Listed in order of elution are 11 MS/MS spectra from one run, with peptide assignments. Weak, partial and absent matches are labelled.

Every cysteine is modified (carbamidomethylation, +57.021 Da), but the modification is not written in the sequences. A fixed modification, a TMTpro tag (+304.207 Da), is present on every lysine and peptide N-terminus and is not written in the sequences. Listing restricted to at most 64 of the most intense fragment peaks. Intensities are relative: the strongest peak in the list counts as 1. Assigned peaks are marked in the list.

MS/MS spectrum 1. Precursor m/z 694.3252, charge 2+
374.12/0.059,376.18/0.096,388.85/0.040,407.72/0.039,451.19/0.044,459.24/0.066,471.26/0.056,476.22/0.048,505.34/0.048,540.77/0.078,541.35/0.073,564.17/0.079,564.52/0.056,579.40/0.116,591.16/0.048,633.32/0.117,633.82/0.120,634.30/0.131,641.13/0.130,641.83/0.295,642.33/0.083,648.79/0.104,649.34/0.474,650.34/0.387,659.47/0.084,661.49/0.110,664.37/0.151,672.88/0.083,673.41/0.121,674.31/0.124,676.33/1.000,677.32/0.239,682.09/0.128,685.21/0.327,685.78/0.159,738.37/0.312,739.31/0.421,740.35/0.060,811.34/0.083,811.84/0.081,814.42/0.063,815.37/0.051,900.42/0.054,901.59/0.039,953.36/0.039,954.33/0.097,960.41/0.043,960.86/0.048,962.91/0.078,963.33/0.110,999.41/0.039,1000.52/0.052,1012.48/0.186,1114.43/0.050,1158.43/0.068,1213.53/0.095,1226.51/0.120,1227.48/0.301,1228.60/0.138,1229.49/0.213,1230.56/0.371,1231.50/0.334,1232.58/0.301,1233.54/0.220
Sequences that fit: not identified

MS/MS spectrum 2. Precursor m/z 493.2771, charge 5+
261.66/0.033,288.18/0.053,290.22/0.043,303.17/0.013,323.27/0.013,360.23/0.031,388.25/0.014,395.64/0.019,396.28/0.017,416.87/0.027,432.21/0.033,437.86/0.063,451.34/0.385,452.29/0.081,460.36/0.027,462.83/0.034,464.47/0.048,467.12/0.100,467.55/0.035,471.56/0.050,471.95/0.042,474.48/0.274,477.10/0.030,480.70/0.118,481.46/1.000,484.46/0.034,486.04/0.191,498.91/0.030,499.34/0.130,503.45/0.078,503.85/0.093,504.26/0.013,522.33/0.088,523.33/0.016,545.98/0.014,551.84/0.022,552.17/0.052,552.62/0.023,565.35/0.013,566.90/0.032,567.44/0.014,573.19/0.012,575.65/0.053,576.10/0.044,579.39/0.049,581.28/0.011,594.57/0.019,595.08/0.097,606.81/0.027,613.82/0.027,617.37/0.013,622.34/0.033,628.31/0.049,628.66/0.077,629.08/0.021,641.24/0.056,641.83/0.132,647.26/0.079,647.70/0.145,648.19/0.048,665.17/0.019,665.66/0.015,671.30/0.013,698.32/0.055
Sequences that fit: unidentified

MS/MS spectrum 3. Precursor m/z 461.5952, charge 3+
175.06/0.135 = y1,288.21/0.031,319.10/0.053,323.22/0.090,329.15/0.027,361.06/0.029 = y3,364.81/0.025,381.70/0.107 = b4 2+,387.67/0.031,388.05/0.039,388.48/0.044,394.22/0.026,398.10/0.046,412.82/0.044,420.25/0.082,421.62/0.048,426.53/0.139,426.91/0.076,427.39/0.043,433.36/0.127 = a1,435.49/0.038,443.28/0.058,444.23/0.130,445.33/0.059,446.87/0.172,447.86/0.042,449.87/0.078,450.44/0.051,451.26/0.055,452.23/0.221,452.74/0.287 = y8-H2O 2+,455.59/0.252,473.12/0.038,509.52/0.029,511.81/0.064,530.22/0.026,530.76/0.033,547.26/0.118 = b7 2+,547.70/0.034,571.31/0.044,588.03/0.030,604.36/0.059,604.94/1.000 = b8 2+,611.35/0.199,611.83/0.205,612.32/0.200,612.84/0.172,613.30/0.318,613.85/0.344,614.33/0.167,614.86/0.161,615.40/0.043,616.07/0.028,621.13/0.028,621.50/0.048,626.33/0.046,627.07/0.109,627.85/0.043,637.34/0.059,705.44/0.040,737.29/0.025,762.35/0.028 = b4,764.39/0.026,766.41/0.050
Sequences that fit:
  RTAEFIADR (prob. 0.55)

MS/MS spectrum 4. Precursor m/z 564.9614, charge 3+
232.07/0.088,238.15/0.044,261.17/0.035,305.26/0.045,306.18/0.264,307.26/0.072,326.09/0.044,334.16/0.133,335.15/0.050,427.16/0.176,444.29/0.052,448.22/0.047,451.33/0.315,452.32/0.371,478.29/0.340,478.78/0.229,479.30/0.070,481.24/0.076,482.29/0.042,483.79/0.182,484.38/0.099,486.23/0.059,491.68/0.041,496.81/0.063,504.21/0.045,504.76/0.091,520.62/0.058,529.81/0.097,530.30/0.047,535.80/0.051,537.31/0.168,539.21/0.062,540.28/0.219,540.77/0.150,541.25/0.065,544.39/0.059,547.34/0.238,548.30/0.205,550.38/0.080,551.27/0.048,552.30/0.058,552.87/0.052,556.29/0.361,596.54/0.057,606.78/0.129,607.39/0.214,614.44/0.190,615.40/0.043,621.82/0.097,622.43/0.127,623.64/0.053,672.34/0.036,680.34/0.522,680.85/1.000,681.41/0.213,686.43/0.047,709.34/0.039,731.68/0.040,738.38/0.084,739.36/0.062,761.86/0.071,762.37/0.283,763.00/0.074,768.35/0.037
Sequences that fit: no confident match

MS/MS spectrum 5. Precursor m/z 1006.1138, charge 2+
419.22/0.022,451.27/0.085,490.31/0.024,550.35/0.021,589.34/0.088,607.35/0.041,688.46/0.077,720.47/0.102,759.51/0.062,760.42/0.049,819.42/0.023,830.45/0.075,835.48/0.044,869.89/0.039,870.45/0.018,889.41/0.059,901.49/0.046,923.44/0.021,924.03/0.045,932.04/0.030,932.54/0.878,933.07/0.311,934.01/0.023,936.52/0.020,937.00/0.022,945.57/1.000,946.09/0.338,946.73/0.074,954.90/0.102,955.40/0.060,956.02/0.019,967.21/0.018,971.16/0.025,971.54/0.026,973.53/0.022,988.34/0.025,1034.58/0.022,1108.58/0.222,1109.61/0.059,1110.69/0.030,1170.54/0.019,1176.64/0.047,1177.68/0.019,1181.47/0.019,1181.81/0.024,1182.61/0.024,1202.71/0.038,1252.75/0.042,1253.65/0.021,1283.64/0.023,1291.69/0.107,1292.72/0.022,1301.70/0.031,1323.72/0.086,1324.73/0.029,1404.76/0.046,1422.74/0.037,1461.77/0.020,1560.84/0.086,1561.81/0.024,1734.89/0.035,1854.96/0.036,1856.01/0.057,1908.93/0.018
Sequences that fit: no reliable match

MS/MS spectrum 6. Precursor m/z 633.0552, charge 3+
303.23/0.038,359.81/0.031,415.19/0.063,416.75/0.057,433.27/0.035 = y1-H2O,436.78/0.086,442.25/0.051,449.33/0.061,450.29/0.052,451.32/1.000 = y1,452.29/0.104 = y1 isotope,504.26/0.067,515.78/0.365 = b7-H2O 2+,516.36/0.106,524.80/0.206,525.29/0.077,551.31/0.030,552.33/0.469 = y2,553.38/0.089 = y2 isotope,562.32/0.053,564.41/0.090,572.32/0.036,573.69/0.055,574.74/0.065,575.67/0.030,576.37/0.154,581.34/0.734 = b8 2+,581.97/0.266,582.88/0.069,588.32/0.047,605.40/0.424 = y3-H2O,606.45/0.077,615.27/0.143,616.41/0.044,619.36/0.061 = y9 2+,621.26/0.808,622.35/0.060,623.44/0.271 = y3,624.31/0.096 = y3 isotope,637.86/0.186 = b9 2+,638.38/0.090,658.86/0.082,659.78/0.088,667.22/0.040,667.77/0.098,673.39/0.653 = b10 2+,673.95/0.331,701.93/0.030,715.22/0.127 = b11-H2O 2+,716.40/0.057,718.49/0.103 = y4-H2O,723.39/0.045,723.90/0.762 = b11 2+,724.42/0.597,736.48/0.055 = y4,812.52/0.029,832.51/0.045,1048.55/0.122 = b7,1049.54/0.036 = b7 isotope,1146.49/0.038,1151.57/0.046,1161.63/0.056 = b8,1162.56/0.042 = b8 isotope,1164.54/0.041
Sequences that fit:
  ILEATSELLATK (prob. 0.99)
Matched intensity: 56%
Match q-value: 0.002

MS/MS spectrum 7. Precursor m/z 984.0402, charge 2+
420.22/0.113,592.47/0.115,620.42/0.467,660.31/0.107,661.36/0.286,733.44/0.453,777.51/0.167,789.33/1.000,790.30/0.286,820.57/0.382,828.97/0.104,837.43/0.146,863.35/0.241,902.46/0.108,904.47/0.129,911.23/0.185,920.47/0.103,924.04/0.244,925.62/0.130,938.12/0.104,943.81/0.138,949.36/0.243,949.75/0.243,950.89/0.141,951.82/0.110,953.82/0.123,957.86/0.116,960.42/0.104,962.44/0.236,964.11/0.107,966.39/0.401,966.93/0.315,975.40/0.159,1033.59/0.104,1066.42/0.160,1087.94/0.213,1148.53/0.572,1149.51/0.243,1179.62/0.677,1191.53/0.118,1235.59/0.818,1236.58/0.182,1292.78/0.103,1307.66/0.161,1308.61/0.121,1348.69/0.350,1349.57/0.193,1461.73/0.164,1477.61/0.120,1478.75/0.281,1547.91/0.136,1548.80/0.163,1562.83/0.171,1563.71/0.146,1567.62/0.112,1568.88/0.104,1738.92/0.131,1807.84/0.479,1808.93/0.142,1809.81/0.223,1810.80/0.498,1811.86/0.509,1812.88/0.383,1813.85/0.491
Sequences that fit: no reliable match

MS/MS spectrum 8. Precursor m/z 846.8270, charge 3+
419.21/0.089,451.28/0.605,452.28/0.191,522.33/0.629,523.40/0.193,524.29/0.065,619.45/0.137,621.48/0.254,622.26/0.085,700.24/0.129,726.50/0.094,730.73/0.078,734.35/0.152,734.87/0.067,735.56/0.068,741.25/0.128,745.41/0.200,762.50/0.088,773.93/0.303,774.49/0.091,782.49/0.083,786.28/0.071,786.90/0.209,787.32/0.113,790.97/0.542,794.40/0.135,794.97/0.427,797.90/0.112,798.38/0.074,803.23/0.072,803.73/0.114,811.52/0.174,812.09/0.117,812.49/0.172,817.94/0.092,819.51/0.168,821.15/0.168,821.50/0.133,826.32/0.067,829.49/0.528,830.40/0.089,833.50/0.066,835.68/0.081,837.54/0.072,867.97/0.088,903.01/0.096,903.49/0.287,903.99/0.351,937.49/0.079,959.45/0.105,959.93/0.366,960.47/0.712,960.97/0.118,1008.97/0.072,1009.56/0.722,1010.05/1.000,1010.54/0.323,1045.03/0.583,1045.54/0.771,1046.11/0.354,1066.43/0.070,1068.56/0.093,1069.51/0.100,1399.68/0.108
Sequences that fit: no reliable match

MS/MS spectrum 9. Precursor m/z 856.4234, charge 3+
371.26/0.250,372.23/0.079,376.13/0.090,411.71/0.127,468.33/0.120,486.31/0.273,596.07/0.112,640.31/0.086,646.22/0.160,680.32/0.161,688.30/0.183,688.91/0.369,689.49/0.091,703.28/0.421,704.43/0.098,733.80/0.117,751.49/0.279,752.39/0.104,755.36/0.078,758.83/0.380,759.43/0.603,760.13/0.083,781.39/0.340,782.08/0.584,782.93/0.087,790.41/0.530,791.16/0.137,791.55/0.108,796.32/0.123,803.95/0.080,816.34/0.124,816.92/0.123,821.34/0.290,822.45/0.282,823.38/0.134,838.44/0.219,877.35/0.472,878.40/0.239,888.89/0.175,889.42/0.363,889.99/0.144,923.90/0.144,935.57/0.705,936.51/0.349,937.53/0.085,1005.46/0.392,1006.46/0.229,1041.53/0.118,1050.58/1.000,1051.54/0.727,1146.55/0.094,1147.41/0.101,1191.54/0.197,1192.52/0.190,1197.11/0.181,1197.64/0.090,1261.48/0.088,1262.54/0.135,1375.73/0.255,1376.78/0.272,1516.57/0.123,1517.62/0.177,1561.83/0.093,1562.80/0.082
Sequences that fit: no reliable match

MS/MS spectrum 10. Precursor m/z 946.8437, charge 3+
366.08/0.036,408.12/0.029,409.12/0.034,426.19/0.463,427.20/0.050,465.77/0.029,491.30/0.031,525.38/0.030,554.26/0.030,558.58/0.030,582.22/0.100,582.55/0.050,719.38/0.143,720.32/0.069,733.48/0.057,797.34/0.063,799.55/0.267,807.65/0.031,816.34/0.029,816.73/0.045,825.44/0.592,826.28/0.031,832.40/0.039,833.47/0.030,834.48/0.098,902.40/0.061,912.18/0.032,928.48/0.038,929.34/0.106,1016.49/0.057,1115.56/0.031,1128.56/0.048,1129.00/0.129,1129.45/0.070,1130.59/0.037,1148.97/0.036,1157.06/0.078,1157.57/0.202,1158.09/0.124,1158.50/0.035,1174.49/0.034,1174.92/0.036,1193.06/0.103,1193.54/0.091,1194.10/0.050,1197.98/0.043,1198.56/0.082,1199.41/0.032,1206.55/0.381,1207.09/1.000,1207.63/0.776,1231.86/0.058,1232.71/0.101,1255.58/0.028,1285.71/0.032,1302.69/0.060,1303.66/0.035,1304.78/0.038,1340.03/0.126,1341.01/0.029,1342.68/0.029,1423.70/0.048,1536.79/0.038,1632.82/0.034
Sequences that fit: unassigned

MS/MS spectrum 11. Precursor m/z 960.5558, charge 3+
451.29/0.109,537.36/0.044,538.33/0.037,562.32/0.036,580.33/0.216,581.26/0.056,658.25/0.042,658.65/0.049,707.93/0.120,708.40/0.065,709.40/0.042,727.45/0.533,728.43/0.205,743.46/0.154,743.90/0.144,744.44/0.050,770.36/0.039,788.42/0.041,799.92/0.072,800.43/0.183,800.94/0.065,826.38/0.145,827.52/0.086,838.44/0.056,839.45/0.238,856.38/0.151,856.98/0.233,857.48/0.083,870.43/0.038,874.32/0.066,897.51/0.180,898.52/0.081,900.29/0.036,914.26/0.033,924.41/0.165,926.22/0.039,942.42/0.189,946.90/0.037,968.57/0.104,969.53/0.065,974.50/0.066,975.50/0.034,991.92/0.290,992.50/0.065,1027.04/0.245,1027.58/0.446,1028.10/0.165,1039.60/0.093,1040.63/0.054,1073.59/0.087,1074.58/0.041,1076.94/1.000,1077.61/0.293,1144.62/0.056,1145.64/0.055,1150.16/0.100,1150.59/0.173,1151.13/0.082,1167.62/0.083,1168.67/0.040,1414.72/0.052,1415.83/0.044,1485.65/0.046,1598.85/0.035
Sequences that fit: unknown

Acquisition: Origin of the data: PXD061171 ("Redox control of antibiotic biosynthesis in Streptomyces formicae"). Taxon: Streptomyces formicae. Experimental condition: material: whole-cell biomass; medium: SFM agar; time: 5 days growth. Digested with trypsin. These are CID spectra acquired on Orbitrap Eclipse. Fragment m/z values are accurate only to about 0.5.